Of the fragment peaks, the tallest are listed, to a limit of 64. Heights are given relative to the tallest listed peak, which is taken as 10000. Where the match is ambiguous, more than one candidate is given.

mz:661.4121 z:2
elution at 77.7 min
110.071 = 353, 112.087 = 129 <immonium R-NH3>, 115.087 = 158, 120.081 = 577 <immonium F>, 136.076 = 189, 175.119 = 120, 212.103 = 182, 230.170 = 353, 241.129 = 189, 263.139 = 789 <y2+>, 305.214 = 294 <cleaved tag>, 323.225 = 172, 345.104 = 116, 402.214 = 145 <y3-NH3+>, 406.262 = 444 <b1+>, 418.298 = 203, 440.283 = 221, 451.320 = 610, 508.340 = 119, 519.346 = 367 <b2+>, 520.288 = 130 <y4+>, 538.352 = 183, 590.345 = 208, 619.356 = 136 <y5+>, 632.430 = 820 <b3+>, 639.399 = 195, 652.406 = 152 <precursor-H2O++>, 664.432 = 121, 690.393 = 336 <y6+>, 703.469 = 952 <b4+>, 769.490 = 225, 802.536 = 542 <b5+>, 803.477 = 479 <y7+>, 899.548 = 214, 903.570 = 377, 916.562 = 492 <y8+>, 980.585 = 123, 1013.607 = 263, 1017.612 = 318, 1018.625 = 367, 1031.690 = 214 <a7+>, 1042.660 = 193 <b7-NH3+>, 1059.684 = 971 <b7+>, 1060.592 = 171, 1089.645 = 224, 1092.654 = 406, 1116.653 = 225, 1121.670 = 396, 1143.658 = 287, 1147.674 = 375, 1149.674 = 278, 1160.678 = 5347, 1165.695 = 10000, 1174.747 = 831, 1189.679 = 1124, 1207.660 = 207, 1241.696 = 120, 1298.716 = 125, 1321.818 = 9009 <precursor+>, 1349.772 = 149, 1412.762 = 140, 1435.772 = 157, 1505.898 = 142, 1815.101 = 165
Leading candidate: (+304.21)-TILAVTRPF (toss-up, 50%) / (+304.21)-TLLAVTRPF (toss-up, 50%)

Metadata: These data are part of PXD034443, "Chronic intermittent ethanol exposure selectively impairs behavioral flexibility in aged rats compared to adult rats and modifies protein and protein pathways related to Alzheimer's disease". The sample analysed here came from Rattus norvegicus. Sample conditions: material: hippocampus; time: young adult (8 weeks old at start); tmt mix: ethanol gavage and water gavage rats; fraction: 20. The protein sample was treated with trypsin for digestion. The instrument in this experiment was Q Exactive HF.